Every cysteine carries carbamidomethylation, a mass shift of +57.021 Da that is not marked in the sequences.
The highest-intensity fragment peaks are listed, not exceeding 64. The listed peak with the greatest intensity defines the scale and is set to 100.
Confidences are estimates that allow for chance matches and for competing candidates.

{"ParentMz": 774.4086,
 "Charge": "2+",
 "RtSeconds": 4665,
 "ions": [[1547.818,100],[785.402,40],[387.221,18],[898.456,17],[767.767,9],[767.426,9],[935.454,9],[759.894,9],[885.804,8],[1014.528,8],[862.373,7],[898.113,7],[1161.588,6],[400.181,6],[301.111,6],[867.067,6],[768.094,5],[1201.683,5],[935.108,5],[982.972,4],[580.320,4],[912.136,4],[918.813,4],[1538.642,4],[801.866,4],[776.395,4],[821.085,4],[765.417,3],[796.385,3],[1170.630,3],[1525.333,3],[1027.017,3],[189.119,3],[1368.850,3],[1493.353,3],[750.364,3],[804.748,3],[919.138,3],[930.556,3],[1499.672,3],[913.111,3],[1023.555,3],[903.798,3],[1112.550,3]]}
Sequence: NEGVFASPIVFPTVA (likely, 75%)
Observed mass: 1546.803 Da
Annotation: [(189.119, "y2"), (301.111, "b3"), (387.221, "y4"), (400.181, "b4"), (1014.528, "b10"), (1161.588, "b11")]

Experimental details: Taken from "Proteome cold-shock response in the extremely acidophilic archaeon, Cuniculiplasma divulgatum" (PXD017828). The sample was prepared from Cuniculiplasma divulgatum. Cells bead-beaten in ammonium bicarbonate with protease inhibitors; RapiGest denaturation, DTT/iodoacetamide, overnight trypsin digestion; glycophosphorylase B standard spiked; nanoACQUITY UPLC with SYNAPT G2-Si label-free quantification. Sample conditions: strain: S5 (JCM 30642T); material: cells; medium: modified DSMZ medium 88. Cleaved with trypsin.